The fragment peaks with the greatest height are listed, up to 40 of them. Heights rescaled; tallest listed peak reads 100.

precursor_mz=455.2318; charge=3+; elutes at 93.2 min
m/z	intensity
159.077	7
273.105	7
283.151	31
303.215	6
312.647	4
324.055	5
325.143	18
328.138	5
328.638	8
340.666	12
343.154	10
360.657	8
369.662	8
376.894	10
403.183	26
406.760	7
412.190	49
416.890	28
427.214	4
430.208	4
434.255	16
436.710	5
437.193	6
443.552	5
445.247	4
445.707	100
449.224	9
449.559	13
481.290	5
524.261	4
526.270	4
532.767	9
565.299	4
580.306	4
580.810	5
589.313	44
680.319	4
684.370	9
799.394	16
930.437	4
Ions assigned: y2+ +KR 303.215, y3+ +M 434.255, y4+ +M 565.299, y4++ 283.151, y5+ +D 680.319, y5++ 340.666, y8++ +RVE 532.767, y9++ +L 589.313, y10+++ +A 416.890, b6+ 684.370, b7+ +D 799.394, b8+ +M 930.437, y8-NH3++ 524.261, y9-H2O++ 580.306, a2+ 159.077, parent-H2O+++ 449.224, parent-NH3+++ 449.559, y9-H2O++ isotope 580.810
Top hit: DALRVEDMMKR
P(correct): 0.99
Modified residues: none
Elemental formula: C55H98N18O18S2
Error: -0.9 ppm
Matched intensity: 43%
Bonds covered: 7 of 10
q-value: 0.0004
Protein: Superkiller complex protein 2 (SKIC2, Q15477)
Position in protein: 758-768
Organism: Homo sapiens

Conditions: Organism(s): Homo sapiens. The sample: material: peripheral blood mononuclear cells; clinical group: acute myeloid leukemia; extract: HLA-bound peptides (immunoprecipitation). Measurement was carried out with no protease digestion. Fragmentation by CID.